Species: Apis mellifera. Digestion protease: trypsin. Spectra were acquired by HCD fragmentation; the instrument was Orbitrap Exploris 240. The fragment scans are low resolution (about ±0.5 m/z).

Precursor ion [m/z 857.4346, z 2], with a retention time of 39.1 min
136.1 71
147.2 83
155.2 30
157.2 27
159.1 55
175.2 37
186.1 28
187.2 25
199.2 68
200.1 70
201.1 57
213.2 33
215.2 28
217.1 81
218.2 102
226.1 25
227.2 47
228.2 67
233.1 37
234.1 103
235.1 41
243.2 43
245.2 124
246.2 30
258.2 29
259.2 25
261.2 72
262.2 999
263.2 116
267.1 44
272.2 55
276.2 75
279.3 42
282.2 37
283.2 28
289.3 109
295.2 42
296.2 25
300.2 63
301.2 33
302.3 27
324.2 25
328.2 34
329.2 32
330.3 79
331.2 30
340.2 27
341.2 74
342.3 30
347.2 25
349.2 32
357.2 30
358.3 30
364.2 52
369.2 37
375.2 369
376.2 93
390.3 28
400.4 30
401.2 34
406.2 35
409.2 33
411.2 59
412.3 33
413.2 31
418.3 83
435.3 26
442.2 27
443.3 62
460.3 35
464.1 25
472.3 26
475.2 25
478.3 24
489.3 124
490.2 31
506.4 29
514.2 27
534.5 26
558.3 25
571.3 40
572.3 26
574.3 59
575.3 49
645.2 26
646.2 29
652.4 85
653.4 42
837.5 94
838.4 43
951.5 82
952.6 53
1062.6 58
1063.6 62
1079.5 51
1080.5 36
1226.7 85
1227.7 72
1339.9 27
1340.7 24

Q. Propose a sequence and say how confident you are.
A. FNLLFQNGQYAEAAK
P(correct): 99%

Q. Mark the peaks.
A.
147.2	y1
218.2	y2
289.3	y3
418.3	y4
489.3	y5
652.4	y6
837.5	y8
951.5	y9
1079.5	y10
1226.7	y11
262.2	b2
375.2	b3
1062.6	b9
400.4	y4-H2O
401.2	y4-NH3
472.3	y5-NH3
245.2	b2-NH3
357.2	b3-H2O
358.3	b3-NH3
234.1	a2
347.2	a3
460.3	a4
136.1	Imm-Y
376.2	b3 M+1
490.2	y5 M+1
653.4	y6 M+1
838.4	y8 M+1
952.6	y9 M+1
1080.5	y10 M+1
1227.7	y11 M+1

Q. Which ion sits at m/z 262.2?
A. Assignment for m/z 262.2: b2, i.e. the first 2 residues (FN), charge 1+.